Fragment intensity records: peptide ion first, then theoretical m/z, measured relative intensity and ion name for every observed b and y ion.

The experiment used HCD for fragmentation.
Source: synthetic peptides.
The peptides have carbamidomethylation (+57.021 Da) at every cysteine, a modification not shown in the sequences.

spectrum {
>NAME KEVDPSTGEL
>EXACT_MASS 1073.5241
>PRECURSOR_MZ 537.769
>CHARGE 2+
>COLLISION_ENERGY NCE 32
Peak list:
132.1019: 100 <y_1>
258.1448: 9 <b_2>
261.1445: 5 <y_2>
318.1660: 4 <y_3>
357.2133: 25 <b_3>
419.2137: 6 <y_4>
472.2402: 76 <b_4>
569.2930: 6 <b_5>
603.2985: 24 <y_6>
656.3250: 28 <b_6>
718.3254: 3 <y_7>
757.3727: 33 <b_7>
814.3941: 67 <b_8>
943.4367: 82 <b_9>
}

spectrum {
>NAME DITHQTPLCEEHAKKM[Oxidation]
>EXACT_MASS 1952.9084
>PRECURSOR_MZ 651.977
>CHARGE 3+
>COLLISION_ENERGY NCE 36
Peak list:
166.0532: 100 <y_1>
229.1183: 68 <b_2>
294.1482: 76 <y_2>
298.1454: 3 <b_5++>
315.6732: 53 <y_5++>
330.1660: 14 <b_3>
348.6692: 12 <b_6++>
380.1945: 21 <y_6++>
397.1956: 13 <b_7++>
422.2432: 44 <y_3>
444.7158: 7 <y_7++>
453.7376: 3 <b_8++>
467.2249: 35 <b_4>
493.2803: 52 <y_4>
524.7311: 22 <y_8++>
533.7529: 5 <b_9++>
581.2732: 10 <y_9++>
595.2834: 49 <b_5>
629.7996: 58 <y_10++>
680.3234: 31 <y_11++>
696.3311: 75 <b_6>
731.3250: 6 <b_12++>
744.3527: 10 <y_12++>
759.3818: 13 <y_6>
766.8436: 3 <b_13++>
793.3839: 4 <b_7>
812.8821: 11 <y_13++>
830.8911: 3 <b_14++>
863.4060: 5 <y_14++>
888.4244: 12 <y_7>
894.9385: 3 <b_15++>
906.4680: 16 <b_8>
1048.4551: 15 <y_8>
1066.4987: 7 <b_9>
1161.5391: 2 <y_9>
1258.5918: 3 <y_10>
}

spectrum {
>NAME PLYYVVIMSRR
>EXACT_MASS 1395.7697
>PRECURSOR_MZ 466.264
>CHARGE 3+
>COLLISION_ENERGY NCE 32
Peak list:
175.1190: 12 <y_1>
211.1441: 14 <b_2>
331.6920: 2 <y_5++>
374.2074: 3 <b_3>
381.2262: 4 <y_6++>
418.2521: 2 <y_3>
430.7604: 10 <y_7++>
512.2921: 27 <y_8++>
537.2708: 2 <b_4>
549.2926: 5 <y_4>
593.8237: 100 <y_9++>
636.3392: 1 <b_5>
650.3657: 59 <y_10++>
662.3766: 5 <y_5>
761.4451: 5 <y_6>
860.5135: 3 <y_7>
1023.5768: 1 <y_8>
}

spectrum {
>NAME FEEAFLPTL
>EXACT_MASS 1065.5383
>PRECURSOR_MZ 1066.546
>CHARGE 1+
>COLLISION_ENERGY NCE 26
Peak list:
233.1496: 5 <y_2>
277.1183: 24 <b_2>
330.2024: 100 <y_3>
406.1609: 32 <b_3>
443.2864: 49 <y_4>
477.1980: 52 <b_4>
624.2664: 74 <b_5>
737.3505: 98 <b_6>
790.4345: 1 <y_7>
834.4033: 5 <b_7>
935.4509: 4 <b_8>
}

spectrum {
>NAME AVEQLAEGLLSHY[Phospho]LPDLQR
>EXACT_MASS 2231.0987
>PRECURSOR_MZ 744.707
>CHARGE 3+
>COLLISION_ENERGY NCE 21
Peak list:
171.1128: 24 <b_2>
300.1554: 8 <b_3>
314.6743: 3 <y_5++>
416.2616: 2 <y_3>
428.2140: 9 <b_4>
541.2980: 18 <b_5>
561.2606: 1 <y_8++>
604.7766: 6 <y_9++>
612.3351: 5 <b_6>
628.3413: 22 <y_5>
661.3187: 11 <y_10++>
717.8607: 5 <y_11++>
741.3777: 6 <b_7>
746.3714: 48 <y_12++>
798.3992: 1 <b_8>
802.8896: 10 <b_14++>
810.8927: 32 <y_13++>
846.4113: 100 <y_14++>
902.9533: 52 <y_15++>
911.4833: 2 <b_9>
966.9826: 33 <y_16++>
1031.5039: 85 <y_17++>
}

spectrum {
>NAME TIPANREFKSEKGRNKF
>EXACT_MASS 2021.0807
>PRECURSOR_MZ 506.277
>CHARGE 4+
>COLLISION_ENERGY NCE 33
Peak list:
166.0863: 7 <y_1>
215.1390: 6 <b_2>
294.1812: 1 <y_2>
375.2245: 2 <y_6++>
483.2618: 3 <y_8++>
547.2936: 2 <y_13+++>
570.9727: 4 <y_14+++>
603.3236: 100 <y_15+++>
621.3467: 3 <y_5>
749.4417: 3 <y_6>
855.9553: 1 <y_14++>
965.5163: 2 <y_8>
}

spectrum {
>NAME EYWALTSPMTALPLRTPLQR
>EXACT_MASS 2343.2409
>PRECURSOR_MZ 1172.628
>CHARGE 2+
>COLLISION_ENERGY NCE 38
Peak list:
175.1190: 99 <y_1>
293.1132: 58 <b_2>
303.1775: 11 <y_2>
479.1925: 100 <b_3>
513.3143: 60 <y_4>
550.2296: 93 <b_4>
582.8642: 5 <y_10++>
614.3621: 29 <y_5>
633.3881: 5 <y_11++>
663.3137: 17 <b_5>
747.4347: 51 <y_13++>
764.3614: 5 <b_6>
790.9507: 24 <y_14++>
841.4745: 14 <y_15++>
898.0165: 15 <y_16++>
933.5351: 15 <y_17++>
980.6000: 12 <y_8>
1026.5748: 16 <y_18++>
1108.1064: 30 <y_19++>
1493.8621: 13 <y_13>
}

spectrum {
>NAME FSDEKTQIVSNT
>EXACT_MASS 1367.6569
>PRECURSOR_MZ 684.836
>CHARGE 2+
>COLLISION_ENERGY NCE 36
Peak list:
120.0655: 18 <y_1>
234.1084: 41 <y_2>
235.1077: 36 <b_2>
321.1405: 19 <y_3>
350.1347: 26 <b_3>
418.6929: 10 <b_7++>
420.2089: 4 <y_4>
475.2349: 4 <b_8++>
479.1772: 33 <b_4>
607.2722: 30 <b_5>
708.3199: 36 <b_6>
836.3785: 100 <b_7>
949.4625: 58 <b_8>
1048.5310: 14 <b_9>
}

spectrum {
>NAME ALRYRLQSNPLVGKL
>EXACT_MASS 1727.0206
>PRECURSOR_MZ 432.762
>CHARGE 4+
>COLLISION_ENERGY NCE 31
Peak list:
132.1019: 2 <y_1>
260.1969: 5 <y_2>
313.7154: 2 <y_6++>
317.2183: 9 <y_3>
416.2867: 20 <y_4>
451.2720: 4 <b_7++>
494.7880: 5 <b_8++>
529.3708: 1 <y_5>
551.8094: 100 <b_9++>
600.3358: 2 <b_10++>
656.8779: 2 <b_11++>
}

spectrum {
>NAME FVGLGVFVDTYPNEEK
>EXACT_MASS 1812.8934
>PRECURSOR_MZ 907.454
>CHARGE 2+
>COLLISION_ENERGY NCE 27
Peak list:
147.1128: 3 <y_1>
247.1441: 27 <b_2>
276.1554: 5 <y_2>
304.1656: 57 <b_3>
405.1980: 3 <y_3>
417.2496: 11 <b_4>
474.2711: 25 <b_5>
519.2409: 3 <y_4>
573.3395: 25 <b_6>
616.2937: 85 <y_5>
720.4079: 9 <b_7>
755.8748: 3 <y_13++>
779.3570: 19 <y_6>
784.3856: 7 <y_14++>
819.4763: 5 <b_8>
833.9198: 3 <y_15++>
880.4047: 23 <y_7>
934.5033: 4 <b_9>
995.4316: 55 <y_8>
1035.5509: 2 <b_10>
1094.5000: 46 <y_9>
1198.6143: 3 <b_11>
1241.5685: 100 <y_10>
1340.6368: 18 <y_11>
1397.6583: 60 <y_12>
1510.7424: 4 <y_13>
1567.7639: 20 <y_14>
}

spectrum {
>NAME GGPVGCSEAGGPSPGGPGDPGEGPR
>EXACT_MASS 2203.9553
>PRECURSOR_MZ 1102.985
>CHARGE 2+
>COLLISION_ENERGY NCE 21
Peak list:
272.1717: 1 <y_2>
311.1714: 2 <b_4>
329.1932: 10 <y_3>
458.2358: 1 <y_4>
528.2235: 3 <b_6>
612.3100: 100 <y_6>
615.2555: 2 <b_7>
727.3369: 2 <y_7>
744.2981: 5 <b_8>
815.3352: 11 <b_9>
872.3567: 6 <b_10>
881.4112: 8 <y_9>
919.3922: 2 <y_20++>
929.3782: 9 <b_11>
938.4326: 4 <y_10>
947.9028: 9 <y_21++>
995.4541: 1 <y_11>
1045.9635: 9 <y_23++>
1092.5068: 29 <y_12>
1113.4629: 19 <b_13>
1210.5157: 1 <b_14>
1267.5372: 3 <b_15>
1276.5917: 10 <y_14>
1324.5586: 4 <b_16>
1333.6132: 6 <y_15>
1390.6345: 11 <y_16>
1461.6718: 6 <y_17>
1590.7142: 1 <y_18>
1593.6598: 38 <b_19>
1677.7463: 2 <y_19>
1876.7766: 3 <b_22>
1894.7985: 2 <y_21>
}

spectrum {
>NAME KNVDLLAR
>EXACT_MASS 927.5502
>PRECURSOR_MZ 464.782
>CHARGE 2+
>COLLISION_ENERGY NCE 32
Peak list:
175.1190: 13 <y_1>
243.1452: 5 <b_2>
246.1561: 5 <y_2>
342.2136: 7 <b_3>
359.2401: 8 <y_3>
457.2405: 3 <b_4>
472.3242: 38 <y_4>
570.3246: 3 <b_5>
587.3511: 41 <y_5>
683.4086: 1 <b_6>
686.4196: 50 <y_6>
800.4625: 100 <y_7>
}

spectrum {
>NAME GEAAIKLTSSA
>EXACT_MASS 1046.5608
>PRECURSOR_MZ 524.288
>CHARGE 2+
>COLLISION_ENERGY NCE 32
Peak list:
177.0870: 44 <y_2>
187.0713: 100 <b_2>
258.1085: 62 <b_3>
264.1190: 6 <y_3>
329.1456: 32 <b_4>
365.1667: 7 <y_4>
442.2296: 9 <b_5>
478.2508: 8 <y_5>
570.3246: 6 <b_6>
606.3457: 45 <y_6>
683.4086: 15 <b_7>
719.4298: 46 <y_7>
784.4564: 8 <b_8>
790.4669: 27 <y_8>
861.5040: 29 <y_9>
871.4883: 5 <b_9>
}